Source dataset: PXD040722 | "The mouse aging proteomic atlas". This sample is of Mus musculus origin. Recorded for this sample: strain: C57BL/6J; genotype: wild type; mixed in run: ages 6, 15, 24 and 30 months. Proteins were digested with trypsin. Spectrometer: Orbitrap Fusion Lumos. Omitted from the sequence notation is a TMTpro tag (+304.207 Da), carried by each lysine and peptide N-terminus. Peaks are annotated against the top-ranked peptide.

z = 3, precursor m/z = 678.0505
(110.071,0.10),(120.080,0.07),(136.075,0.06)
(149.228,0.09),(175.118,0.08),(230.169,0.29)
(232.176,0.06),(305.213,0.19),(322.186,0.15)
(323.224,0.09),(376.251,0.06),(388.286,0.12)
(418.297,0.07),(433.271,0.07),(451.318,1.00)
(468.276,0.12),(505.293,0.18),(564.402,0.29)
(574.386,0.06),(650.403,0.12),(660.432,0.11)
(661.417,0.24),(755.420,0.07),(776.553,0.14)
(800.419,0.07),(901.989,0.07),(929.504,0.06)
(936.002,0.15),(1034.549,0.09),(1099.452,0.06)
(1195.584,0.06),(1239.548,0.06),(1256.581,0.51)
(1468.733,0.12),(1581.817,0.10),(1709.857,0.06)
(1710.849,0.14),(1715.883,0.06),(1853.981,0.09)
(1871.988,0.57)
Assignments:
451.318 → y1 +K
564.402 → y2 +L
776.553 → y4 +VL
376.251 → b1 +A
505.293 → b2 +E
1256.581 → b7
1468.733 → b9 +VL
1581.817 → b10 +L
755.420 → y9-H2O(2+)
1239.548 → b7-NH3
136.075 → imm Y
305.213 → whole tag
Top hit: AEW(+15.99)YRDDVLLK
Est. probability: 65%
Could also be: none close